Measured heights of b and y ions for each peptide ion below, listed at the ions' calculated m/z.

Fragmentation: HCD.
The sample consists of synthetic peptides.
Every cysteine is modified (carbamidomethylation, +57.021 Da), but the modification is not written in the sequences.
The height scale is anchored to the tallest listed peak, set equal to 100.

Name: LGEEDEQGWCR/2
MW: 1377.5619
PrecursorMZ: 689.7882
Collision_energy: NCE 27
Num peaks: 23
171.1128 29 b2
175.1190 18 y1
300.1554 28 b3
335.1496 45 y2
429.1980 18 b4
475.6929 1 y7^2+
521.2289 22 y3
540.2142 6 y8^2+
544.2249 16 b5
578.2504 100 y4
604.7355 10 y9^2+
633.2462 13 y10^2+
673.2675 7 b6
706.3090 59 y5
801.3261 10 b7
835.3516 42 y6
858.3476 3 b8
950.3785 70 y7
1044.4269 5 b9
1079.4211 49 y8
1204.4575 2 b10
1208.4636 13 y9
1265.4851 40 y10

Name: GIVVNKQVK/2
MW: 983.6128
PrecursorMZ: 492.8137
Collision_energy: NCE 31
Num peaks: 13
147.1128 81 y1
171.1128 57 b2
246.1812 16 y2
270.1812 38 b3
358.2267 26 y6^2+
374.2398 7 y3
407.7609 100 y7^2+
502.3347 10 y4
616.3777 62 y5
715.4461 75 y6
739.4461 9 b7
814.5145 72 y7
838.5145 11 b8

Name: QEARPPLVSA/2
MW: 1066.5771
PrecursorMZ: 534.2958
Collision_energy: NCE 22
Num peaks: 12
177.0870 100 y2
258.1085 10 b2
276.1554 12 y3
396.7218 7 b7^2+
446.2560 39 b8^2+
485.2467 11 b4
489.7720 25 b9^2+
583.3450 16 y6
739.4461 5 y7
792.4363 21 b7
810.4832 21 y8
891.5047 59 b8

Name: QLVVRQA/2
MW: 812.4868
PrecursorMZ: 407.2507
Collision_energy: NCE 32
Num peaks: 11
218.1135 4 y2
242.1499 4 b2
286.6794 1 y5^2+
298.6976 2 b5^2+
341.2183 2 b3
362.7269 13 b6^2+
374.2146 32 y3
473.2831 69 y4
572.3515 100 y5
596.3879 2 b5
685.4355 12 y6

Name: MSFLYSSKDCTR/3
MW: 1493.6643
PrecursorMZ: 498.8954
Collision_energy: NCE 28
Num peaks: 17
175.1190 2 y1
219.0798 11 b2
340.1632 1 y5^2+
366.1482 3 b3
383.6793 3 y6^2+
427.1953 11 y7^2+
436.1973 5 y3
508.7269 39 y8^2+
551.2242 8 y4
565.2690 32 y9^2+
638.8032 52 y10^2+
679.3192 5 y5
682.3192 100 y11^2+
766.3512 8 y6
853.3832 17 y7
1016.4466 14 y8
1129.5306 3 y9

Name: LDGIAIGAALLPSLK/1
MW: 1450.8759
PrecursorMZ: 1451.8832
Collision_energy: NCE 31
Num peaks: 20
260.1969 4 y2
286.1397 9 b3
347.2289 4 y3
399.2238 4 b4
444.2816 100 y4
470.2609 26 b5
557.3657 33 y5
583.3450 16 b6
640.3665 6 b7
670.4498 21 y6
711.4036 26 b8
741.4869 19 y7
782.4407 87 b9
812.5240 6 y8
869.5455 22 y9
895.5247 68 b10
982.6295 9 y10
1008.6088 21 b11
1053.6666 13 y11
1223.7722 19 y13

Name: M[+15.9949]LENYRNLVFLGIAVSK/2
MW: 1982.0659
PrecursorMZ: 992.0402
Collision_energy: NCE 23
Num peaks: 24
147.1128 13 y1
234.1448 43 y2
333.2133 23 y3
404.2504 26 y4
574.3559 19 y6
575.2897 11 b9^2+
648.8239 22 b10^2+
687.4399 13 y7
705.3659 15 b11^2+
733.8766 100 b12^2+
790.4187 54 b13^2+
797.4592 11 y14^2+
825.9373 83 b14^2+
834.5084 24 y8
875.4714 22 b15^2+
918.9875 22 b16^2+
1149.5721 40 b9
1296.6405 11 b10
1409.7246 26 b11
1466.7461 12 b12
1579.8301 17 b13
1650.8672 20 b14
1749.9357 25 b15
1836.9677 9 b16

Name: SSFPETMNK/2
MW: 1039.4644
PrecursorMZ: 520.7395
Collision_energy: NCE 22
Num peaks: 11
147.1128 2 y1
175.0713 10 b2
261.1557 8 y2
322.1397 8 b3
360.1733 24 y6^2+
433.7075 60 y7^2+
477.2235 1 y8^2+
493.2439 3 y4
622.2865 4 y5
719.3392 100 y6
866.4077 15 y7

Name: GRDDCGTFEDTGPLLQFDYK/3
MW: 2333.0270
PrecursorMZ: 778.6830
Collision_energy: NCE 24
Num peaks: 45
147.1128 13 y1
214.1299 2 b2
310.1761 35 y2
329.1568 1 b3
381.6454 5 b7^2+
425.2031 17 y3
444.1837 6 b4
455.1796 8 b8^2+
512.2791 91 y8^2+
519.7009 10 b9^2+
540.7899 30 y9^2+
572.2715 43 y4
577.2144 18 b10^2+
591.3137 14 y10^2+
604.2144 7 b5
627.7382 39 b11^2+
648.8271 4 y11^2+
656.2490 22 b12^2+
661.2358 7 b6
700.3301 60 y5
704.7753 7 b13^2+
713.3484 2 y12^2+
761.3174 11 b14^2+
762.2835 40 b7
786.8827 2 y13^2+
813.4141 49 y6
817.8594 11 b15^2+
881.8887 4 b16^2+
909.3519 31 b8
926.4982 12 y7
955.4229 3 b17^2+
1012.9363 4 b18^2+
1023.5510 100 y8
1038.3945 26 b9
1080.5724 63 y9
1094.4680 2 b19^2+
1153.4215 28 b10
1181.6201 17 y10
1254.4691 19 b11
1296.6471 19 y11
1311.4906 36 b12
1425.6897 5 y12
1521.6274 2 b14
1572.7581 2 y13
1634.7115 1 b15